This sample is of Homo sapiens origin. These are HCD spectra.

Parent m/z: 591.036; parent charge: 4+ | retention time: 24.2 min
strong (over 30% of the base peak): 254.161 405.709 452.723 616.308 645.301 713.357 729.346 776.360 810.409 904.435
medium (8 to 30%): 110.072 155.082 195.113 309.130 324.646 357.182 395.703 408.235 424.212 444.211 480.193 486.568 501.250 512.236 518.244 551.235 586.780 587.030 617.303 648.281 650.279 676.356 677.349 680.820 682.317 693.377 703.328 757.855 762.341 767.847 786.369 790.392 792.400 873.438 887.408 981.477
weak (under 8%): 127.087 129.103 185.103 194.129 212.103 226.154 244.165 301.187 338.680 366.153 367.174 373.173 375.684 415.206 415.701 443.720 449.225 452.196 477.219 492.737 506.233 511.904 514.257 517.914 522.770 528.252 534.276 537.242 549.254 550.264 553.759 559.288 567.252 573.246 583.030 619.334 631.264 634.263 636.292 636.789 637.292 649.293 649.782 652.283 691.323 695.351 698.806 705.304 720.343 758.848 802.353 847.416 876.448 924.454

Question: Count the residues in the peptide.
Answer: 29 residues long.

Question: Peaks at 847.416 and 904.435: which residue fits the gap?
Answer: A gap of 57.019 fits glycine (G), residue mass 57.021.

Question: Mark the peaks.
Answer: immonium H = 110.072 | int. PG-28 = 127.087 | y1-18 = 129.103 | int. PG = 155.082 | int. PP = 195.113 | int. NP = 212.103 | y2-18 = 226.154 | y2 = 244.165 | b2 = 254.161 | y3 = 301.187 | int. HGN = 309.130 | b8^2+ = 338.680 | y9^2+ = 357.182 | int. GHGN = 366.153 | b9^2+ = 395.703 | y10^2+ = 405.709 | b4 = 408.235 | b10-18^2+ = 415.206 | b10-17^2+ = 415.701 | b10^2+ = 424.212 | b11-18^2+ = 443.720 | b11-17^2+ = 444.211 | b11^2+ = 452.723 | int. PAGGGH = 477.219 | y18^3+ = 486.568 | b12-17^2+ = 492.737 | b12^2+ = 501.250 | b19^3+ = 517.914 | b19^3+ isotope = 518.244 | b13-17^2+ = 528.252 | b20^3+ = 550.264 | y7 = 559.288 | prec-17^4+ = 586.780 | prec-17^4+ isotope = 587.030 | y8 = 616.308 | b7 = 619.334 | y16-18^2+ = 636.292 | y16-17^2+ = 636.789 | y16-17^2+ isotope = 637.292 | y16^2+ = 645.301 | b8 = 676.356 | y17^2+ = 680.820 | b17-17^2+ = 682.317 | y9-18 = 695.351 | y27^3+ = 703.328 | y9 = 713.357 | y18-18^2+ = 720.343 | y18^2+ = 729.346 | y19^2+ = 757.855 | b19-17^2+ = 767.847 | b19^2+ = 776.360 | y20^2+ = 786.369 | b9 = 790.392 | y10-18 = 792.400 | y10 = 810.409 | b10 = 847.416 | a11 = 876.448 | b11-17 = 887.408 | b11 = 904.435 | y11 = 924.454 | y12 = 981.477

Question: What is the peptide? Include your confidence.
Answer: PRPGPGGGNGGPAGGGHGNPPGGGGSGPK, probability 0.99

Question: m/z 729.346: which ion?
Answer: Assignment for m/z 729.346: y18^2+, i.e. the last 18 residues (PAGGGHGNPPGGGGSGPK), charge 2+.